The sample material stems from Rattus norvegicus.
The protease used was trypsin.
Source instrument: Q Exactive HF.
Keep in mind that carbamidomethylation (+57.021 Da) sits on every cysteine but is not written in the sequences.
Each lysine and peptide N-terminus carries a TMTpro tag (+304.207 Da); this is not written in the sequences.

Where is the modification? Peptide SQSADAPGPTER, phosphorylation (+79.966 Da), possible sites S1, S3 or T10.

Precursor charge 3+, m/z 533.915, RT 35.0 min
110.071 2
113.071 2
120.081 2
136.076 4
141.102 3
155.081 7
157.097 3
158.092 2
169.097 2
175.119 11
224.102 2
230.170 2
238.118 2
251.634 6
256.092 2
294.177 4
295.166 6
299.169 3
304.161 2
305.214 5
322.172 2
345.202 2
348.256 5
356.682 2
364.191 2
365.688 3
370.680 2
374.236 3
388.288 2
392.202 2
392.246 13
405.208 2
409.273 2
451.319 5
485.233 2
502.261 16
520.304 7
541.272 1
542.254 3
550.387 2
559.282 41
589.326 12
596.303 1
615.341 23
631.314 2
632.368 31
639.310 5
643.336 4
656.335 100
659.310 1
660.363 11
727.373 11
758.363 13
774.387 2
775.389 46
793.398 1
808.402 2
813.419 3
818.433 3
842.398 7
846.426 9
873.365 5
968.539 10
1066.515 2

What is seen for b1 at 392.246 and b2 at 520.304 fits S3 and does not fit S1. With the modification on S3 there is a fit to y4 at 502.261, y5 at 559.282 and y6 at 656.335; with it on T10 there is not. Modification site S3, peptide SQS[Phospho]ADAPGPTER.

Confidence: secure, 99%
Peak annotations: 656.335 (y6) | 775.389 (b5-H3PO4) | 559.282 (y5) | 502.261 (y4) | 392.246 (b1) | 589.326 (b3-H3PO4) | 175.119 (y1) | 660.363 (b4-H3PO4) | 727.373 (y7) | 846.426 (b6-H3PO4) | 520.304 (b2) | 155.081 (internal-PG) | 842.398 (y8) | 251.634 (y4(2+)) | 305.214 (cleaved tag) | 873.365 (b5) | 639.310 (y6-NH3) | 141.102 (internal-AP-CO) | 542.254 (y5-NH3) | 405.208 (y3) | 364.191 (y7(2+)) | 485.233 (y4-NH3) | 158.092 (y1-NH3) | 304.161 (y2) | 169.097 (internal-AP) | 659.310 (a3) | 541.272 (y5-H2O)